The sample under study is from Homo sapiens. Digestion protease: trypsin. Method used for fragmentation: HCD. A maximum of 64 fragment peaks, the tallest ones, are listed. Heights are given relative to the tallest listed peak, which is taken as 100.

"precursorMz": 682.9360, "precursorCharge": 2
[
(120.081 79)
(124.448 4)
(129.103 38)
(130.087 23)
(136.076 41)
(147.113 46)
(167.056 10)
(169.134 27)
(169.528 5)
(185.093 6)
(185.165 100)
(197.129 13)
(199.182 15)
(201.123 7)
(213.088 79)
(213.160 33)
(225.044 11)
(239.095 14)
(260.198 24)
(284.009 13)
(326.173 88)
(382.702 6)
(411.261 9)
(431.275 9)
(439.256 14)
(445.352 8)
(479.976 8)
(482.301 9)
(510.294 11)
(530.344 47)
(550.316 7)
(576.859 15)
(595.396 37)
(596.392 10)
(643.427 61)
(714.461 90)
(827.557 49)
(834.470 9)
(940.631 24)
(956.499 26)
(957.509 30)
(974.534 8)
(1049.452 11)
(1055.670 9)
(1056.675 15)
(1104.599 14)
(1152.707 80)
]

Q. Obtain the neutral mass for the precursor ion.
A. 1363.857 Da [(m/z − 1.00728) × 2].

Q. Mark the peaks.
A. 129.103 is y(1)-H2O, 130.087 is y(1)-NH3, 147.113 is y(1), 169.134 is int VP-CO, 185.093 is int PD-CO, 185.165 is a(2), 197.129 is int VP, 213.088 is int PD, 213.160 is b(2), 326.173 is int PDL, 431.275 is y(3), 439.256 is int PDLL, 510.294 is int PDLLA, 530.344 is y(4), 576.859 is y(10)²⁺, 643.427 is y(5), 714.461 is y(6), 827.557 is y(7), 940.631 is y(8), 1055.670 is y(9), 1152.707 is y(10)

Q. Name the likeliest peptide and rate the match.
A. LVPDLLAIVQRK
Estimated probability: 99%

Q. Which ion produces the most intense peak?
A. Assignment for m/z 185.165: a(2), i.e. the first 2 residues (LV), charge 1+, minus CO.